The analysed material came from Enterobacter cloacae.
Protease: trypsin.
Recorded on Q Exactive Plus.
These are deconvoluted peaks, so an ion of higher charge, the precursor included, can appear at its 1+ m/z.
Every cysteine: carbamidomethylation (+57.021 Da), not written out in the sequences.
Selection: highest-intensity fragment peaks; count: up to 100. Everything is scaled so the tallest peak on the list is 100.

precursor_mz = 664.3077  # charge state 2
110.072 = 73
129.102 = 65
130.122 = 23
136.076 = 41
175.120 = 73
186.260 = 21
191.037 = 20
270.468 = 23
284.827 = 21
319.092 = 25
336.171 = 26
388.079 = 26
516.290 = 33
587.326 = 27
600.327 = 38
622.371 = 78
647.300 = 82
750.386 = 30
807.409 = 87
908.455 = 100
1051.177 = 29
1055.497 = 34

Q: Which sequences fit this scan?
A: NGTM(+15.99)TGYAGGVQR
Probability correct: 99%
Not ruled out: none found

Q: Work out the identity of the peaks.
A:
Imm-Y 136.076
y1 175.120
y5 516.290
y6 587.326
y7 750.386
y8 807.409
y9 908.455
y10 1055.497

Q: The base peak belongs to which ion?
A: For m/z 908.455, the assignment is y9: the last 9 residues (TGYAGGVQR), charge 1+.

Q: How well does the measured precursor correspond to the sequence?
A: Taking 664.3066 as the calculated m/z, the error equals +1.7 ppm.

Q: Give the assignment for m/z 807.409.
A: The ion y8 gives the peak at m/z 807.409; it corresponds to the last 8 residues (GYAGGVQR), charge 1+.

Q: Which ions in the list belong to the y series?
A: y1, y5, y6, y7, y8, y9 and y10.